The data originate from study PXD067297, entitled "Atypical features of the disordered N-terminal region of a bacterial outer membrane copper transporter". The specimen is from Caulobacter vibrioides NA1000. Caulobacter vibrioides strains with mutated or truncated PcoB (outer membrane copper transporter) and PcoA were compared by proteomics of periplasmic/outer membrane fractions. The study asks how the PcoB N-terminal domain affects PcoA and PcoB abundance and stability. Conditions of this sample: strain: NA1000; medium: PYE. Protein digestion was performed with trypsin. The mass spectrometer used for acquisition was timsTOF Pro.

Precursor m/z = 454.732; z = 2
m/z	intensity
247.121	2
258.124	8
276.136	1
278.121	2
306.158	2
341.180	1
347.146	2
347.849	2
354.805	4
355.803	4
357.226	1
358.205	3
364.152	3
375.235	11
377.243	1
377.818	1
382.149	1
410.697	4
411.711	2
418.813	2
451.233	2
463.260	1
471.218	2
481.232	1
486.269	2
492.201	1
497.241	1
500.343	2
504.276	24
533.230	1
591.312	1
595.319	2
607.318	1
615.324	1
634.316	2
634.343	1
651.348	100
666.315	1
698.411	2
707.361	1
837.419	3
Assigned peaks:
y3+ 375.24
y4+ 504.28
y5+ 651.35
y6+ 837.42
b2+ 258.12
y3-H2O+ 357.23
y3-NH3+ 358.21
y4-H2O+ 486.27
y5-NH3+ 634.32
y6-NH3++ 410.70
internal FES 364.15
Putative peptide: AWFESLR [firm]
Share of listed intensity explained: 76% | Cleavages seen: 4 of 6 | Organism: Caulobacter vibrioides